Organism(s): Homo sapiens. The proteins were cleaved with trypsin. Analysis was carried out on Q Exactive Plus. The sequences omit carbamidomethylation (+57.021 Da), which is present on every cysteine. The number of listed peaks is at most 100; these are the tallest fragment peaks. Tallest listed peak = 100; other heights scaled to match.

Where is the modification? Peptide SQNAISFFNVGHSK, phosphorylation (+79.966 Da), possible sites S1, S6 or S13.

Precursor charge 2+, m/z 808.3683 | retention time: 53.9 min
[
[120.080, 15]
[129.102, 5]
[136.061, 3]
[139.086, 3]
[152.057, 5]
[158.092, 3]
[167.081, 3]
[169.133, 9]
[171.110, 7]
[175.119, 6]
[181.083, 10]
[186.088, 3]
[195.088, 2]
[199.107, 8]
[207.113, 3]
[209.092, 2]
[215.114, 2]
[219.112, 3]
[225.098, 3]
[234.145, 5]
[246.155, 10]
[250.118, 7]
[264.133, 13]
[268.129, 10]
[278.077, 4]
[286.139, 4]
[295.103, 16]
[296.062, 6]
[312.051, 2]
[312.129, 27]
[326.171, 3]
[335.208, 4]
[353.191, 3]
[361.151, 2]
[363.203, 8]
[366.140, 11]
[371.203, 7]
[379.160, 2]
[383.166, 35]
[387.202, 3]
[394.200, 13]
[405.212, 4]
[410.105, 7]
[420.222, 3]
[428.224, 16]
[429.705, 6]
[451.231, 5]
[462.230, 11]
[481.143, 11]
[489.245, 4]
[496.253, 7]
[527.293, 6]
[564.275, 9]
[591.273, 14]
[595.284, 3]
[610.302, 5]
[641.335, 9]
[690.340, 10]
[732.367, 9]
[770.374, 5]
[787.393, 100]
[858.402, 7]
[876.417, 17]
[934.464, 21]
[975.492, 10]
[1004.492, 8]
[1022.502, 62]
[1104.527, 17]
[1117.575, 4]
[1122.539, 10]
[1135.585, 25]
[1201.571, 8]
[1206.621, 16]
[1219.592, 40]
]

S1 bears the modification, and the peptide is S[+79.9663]QNAISFFNVGHSK. y9 at 1022.502, y10 at 1135.585 and y11 at 1206.621 can be matched with the modification on S1, but not with it on S6. Localization to S1 is in line with y9 at 1022.502, y10 at 1135.585 and y11 at 1206.621; localization to S13 is not.

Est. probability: 99%
Fragment annotation: y9 1022.50 | b4-H3PO4 383.17 | b3-H3PO4 312.13 | y10 1135.59 | y11 1206.62 | y4 428.22 | imm(F) 120.08 | b4 481.14 | y6 641.34 | y9-H2O 1004.49 | b3 410.11 | b5-H3PO4 496.25 | y3 371.20 | b2 296.06 | y5 527.29 | y2 234.15 | y1-H2O 129.10 | y10-H2O 1117.58 | y3-H2O 353.19